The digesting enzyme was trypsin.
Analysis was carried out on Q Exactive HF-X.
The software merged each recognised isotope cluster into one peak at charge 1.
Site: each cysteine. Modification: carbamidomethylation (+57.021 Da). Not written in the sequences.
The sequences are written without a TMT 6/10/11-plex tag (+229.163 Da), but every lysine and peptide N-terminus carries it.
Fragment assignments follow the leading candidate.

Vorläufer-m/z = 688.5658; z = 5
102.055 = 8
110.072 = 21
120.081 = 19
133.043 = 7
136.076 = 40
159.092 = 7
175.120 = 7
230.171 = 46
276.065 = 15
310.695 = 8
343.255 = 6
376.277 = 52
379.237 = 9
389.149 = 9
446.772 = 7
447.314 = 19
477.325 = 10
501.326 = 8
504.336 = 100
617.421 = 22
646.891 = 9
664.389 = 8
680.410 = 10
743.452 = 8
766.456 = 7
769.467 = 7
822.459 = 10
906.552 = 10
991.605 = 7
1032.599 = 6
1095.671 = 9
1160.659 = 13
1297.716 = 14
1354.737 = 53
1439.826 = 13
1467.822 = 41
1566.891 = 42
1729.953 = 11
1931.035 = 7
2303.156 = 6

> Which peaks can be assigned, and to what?
110.072 H immonium; 133.043 C(cam) immonium; 136.076 Y immonium; 230.171 whole tag; 276.065 internal CD; 343.255 b1; 376.277 y1; 389.149 internal ICD; 447.314 y2; 501.326 b3; 504.336 y3; 617.421 y4; 664.389 b4; 822.459 b6; 1032.599 b8; 1160.659 b9; 1297.716 b10; 1354.737 b11; 1439.826 a12; 1467.822 b12; 1566.891 b13; 1729.953 b14; 1931.035 b17; 2303.156 b21-H2O

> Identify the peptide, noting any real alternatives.
IGTYTGPLQHGIVYSGGSSDTICDLLGAK
Match probability: 0.99
Close rivals: none

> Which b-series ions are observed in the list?
b1, b3, b4, b6, b8, b9, b10, b11, b12, b13, b14 and b17.

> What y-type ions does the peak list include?
y1, y2, y3 and y4.